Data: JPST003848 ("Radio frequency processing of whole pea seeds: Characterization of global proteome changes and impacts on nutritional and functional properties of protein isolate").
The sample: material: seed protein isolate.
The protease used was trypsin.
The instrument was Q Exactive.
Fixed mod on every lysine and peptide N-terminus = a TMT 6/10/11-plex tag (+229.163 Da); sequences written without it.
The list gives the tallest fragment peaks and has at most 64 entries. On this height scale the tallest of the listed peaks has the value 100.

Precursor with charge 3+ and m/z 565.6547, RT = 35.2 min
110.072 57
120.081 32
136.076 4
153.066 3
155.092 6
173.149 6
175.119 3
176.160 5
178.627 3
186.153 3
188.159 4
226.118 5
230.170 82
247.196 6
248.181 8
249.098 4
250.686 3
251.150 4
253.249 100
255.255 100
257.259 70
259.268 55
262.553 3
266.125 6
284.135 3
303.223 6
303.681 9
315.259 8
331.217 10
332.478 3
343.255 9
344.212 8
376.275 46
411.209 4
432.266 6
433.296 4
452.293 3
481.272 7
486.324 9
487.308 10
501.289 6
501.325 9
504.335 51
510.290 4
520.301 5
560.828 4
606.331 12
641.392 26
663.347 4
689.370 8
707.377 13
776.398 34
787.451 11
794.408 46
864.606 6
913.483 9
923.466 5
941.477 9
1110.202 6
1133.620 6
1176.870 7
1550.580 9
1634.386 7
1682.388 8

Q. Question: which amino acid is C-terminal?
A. Lysine (K).

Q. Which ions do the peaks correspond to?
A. tag ion 230.170, immonium H 110.072, y2 504.335, b6 794.408, y1 376.275, b6-H2O 776.398, immonium F 120.081, y3 641.392, b5 707.377, b4 606.331, y2-NH3 487.308, b1 331.217, a7 913.483, b7 941.477, y2-H2O 486.324, b5-H2O 689.370, a1 303.223, b2 432.266, b3-H2O 501.289, b7-H2O 923.466

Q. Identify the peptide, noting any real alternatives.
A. TTSSTSFLHQK (almost certain)

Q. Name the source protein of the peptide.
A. diaminopimelate epimerase (KIW84_034017, A0A9D4XZ72, Pisum sativum), residues 60 to 70.

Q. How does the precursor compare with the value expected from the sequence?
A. m/z (calc) = 565.6541; error = +1.1 ppm.

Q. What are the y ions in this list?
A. y1, y2 and y3.

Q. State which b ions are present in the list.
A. b1, b2, b4, b5, b6 and b7.